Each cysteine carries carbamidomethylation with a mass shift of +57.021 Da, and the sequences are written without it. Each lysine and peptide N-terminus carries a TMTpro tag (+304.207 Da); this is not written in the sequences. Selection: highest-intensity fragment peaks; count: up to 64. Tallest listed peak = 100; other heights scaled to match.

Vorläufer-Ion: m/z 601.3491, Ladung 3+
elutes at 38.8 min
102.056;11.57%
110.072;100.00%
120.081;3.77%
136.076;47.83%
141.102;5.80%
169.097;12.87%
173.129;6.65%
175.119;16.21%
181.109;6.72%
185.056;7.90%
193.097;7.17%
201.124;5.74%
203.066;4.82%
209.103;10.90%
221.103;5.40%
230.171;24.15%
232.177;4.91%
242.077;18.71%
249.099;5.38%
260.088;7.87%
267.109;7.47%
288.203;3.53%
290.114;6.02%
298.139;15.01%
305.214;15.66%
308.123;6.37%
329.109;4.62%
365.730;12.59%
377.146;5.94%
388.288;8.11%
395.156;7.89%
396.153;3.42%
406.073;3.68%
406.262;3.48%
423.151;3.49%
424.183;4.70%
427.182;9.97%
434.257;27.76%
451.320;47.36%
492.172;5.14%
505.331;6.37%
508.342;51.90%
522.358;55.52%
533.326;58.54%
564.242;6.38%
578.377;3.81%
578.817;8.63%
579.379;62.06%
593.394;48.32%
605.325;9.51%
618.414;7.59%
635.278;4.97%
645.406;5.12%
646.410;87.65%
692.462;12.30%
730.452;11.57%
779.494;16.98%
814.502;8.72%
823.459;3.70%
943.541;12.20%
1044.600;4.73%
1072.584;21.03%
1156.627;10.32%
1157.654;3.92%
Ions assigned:
110.072 → imm(H)
646.410 → b3
533.326 → b2
522.358 → y2
593.394 → y3
451.320 → y1
434.257 → b1
1072.584 → b7
305.214 → cleaved tag
298.139 → internal-PAE
169.097 → internal-PA
365.730 → y4^2+
943.541 → b6
730.452 → y4
102.056 → imm(E)
209.103 → internal-HA
1156.627 → y8
427.182 → internal-PAEE
605.325 → b8^2+
814.502 → b5
578.817 → y8^2+
618.414 → a3
267.109 → internal-EH
181.109 → internal-HA-CO
564.242 → internal-PAEEH
505.331 → a2
141.102 → internal-PA-CO
249.099 → internal-EH-H2O
635.278 → internal-PAEEHA
406.262 → a1
396.153 → internal-EEH
Top candidate: EVIPAEEHAAK (99%)
Calculated mass: 1801.0231 Da | Intensity explained: 63% | Backbone bonds with an ion: 9 of 10 | Neutral mass: 1801.025 Da | Residues the ladder does not order: P4-A5

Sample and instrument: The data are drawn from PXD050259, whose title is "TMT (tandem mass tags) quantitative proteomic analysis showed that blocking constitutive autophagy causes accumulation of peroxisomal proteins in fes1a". The specimen is from Arabidopsis thaliana. Conditions of this sample: material: seedlings; medium: MS solid medium. The peptides come from proteins digested with trypsin. Instrument and fragmentation method: Q Exactive HF, HCD.